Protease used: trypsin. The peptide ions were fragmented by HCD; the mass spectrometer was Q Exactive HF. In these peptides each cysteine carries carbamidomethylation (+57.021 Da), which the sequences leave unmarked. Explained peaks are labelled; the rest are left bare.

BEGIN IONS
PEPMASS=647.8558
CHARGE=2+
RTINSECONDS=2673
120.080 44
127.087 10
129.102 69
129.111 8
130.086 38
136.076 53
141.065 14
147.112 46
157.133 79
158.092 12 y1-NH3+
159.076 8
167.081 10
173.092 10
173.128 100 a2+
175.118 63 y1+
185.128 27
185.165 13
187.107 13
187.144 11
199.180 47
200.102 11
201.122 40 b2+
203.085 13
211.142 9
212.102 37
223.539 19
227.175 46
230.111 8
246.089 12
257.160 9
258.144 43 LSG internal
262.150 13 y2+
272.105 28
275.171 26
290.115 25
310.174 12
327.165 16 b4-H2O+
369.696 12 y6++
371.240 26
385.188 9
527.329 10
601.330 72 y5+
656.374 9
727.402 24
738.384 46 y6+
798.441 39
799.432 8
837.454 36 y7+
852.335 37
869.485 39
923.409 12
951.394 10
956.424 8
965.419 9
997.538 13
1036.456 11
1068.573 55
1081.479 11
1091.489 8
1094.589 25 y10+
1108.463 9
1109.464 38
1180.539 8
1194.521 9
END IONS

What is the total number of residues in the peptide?
The peptide is 12 residues long.

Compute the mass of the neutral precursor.
Neutral mass: 1293.697 Da; formula: (m/z − 1.00728) × 2.

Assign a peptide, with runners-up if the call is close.
SLSGIVHPELSR 0.99

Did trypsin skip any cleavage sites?
None.

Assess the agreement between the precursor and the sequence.
m/z (calc) = 647.8593; error = -5.4 ppm.